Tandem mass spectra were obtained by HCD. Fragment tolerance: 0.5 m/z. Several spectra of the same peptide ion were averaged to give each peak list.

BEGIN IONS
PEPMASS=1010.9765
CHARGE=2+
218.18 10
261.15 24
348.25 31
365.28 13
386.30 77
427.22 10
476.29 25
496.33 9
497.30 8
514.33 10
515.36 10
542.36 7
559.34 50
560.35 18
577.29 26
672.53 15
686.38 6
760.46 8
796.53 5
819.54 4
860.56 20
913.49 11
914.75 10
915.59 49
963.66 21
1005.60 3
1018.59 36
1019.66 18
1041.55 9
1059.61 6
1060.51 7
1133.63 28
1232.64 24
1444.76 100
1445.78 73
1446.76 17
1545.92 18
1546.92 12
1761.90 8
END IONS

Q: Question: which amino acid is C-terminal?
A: The residue is lysine (K).

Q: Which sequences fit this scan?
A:
1) PYSQTPDVDSATSGTQPAAK: high, 99%

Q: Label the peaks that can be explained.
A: 218.18 -> y2; 261.15 -> b2; 348.25 -> b3; 386.30 -> y4; 476.29 -> b4; 496.33 -> y5-H2O; 514.33 -> y5; 559.34 -> b5-H2O; 577.29 -> b5; 672.53 -> y7; 860.56 -> y9; 913.49 -> y10-H2O; 1018.59 -> y11; 1019.66 -> y11 isotope; 1133.63 -> y12; 1232.64 -> y13; 1444.76 -> y15; 1445.78 -> y15 isotope; 1545.92 -> y16; 1546.92 -> y16 isotope

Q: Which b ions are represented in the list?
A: b2, b3, b4 and b5.

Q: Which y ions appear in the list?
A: y2, y4, y5, y7, y9, y11, y12, y13, y15 and y16.